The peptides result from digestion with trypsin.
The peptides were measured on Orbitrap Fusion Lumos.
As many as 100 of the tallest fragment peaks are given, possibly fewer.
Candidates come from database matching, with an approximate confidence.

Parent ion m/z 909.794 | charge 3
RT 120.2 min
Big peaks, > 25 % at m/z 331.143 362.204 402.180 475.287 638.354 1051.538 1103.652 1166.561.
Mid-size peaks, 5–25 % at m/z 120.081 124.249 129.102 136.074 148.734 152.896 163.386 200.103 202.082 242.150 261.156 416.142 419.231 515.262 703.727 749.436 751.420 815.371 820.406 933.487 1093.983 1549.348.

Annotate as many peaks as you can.
y2 at 261.16; y3 at 362.20; y4 at 475.29; y5 at 638.35; y9 at 1051.54; y10 at 1166.56; b3 at 331.14; b4 at 402.18; b5 at 515.26; b8 at 820.41; b9 at 933.49; y1-H2O at 129.10; AQ internal at 200.10; NS internal at 202.08; DAND internal at 416.14; IFTG internal at 419.23; imm. F at 120.08; imm. Y at 136.07

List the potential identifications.
MAQAIFTGIINSSNLDANDIYLTNK (prob. 99%)